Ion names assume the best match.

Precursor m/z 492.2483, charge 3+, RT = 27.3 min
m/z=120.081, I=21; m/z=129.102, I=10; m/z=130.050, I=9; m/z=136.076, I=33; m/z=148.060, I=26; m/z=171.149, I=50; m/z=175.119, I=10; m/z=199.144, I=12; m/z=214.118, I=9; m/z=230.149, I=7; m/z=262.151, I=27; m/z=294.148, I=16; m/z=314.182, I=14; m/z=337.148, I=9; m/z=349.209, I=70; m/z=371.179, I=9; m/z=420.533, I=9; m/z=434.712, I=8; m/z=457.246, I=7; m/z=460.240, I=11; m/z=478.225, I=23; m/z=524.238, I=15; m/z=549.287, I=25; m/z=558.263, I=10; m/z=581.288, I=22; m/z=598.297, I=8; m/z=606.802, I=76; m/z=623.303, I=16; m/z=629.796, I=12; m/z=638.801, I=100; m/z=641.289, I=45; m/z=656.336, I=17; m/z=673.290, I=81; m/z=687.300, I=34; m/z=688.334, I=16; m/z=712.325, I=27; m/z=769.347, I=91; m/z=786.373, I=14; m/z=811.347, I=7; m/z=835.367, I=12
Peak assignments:
mz,ion
175.12,y1
349.21,y6++
457.25,y8++
581.29,y10++
638.80,y11++
688.33,y12++
199.14,b2
549.29,y10-CH4SO++
606.80,y11-CH4SO++
629.80,y11-H2O++
656.34,y12-CH4SO++
171.15,a2
Assignment: VVDTM(ox)TDAPRPTR, very strong, 99%
Modifications: oxidation on M5
Explained intensity: 41%
Source protein: Pyruvate kinase (CHLRE_02g147900v5, A0A2K3E3L1)
Neutral mass: 1473.723 Da
Residues whose order the peaks leave open: T4-M5, T6-D7, A8-T12

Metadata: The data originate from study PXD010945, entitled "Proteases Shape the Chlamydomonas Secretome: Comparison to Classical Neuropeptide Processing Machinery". Organism(s): Chlamydomonas reinhardtii. Sample conditions: material: soluble secretome of mating gametes; extract: SDS-PAGE gel slice, tryptic digest. For digestion, trypsin was used. The experiment used Orbitrap Fusion as its mass spectrometer.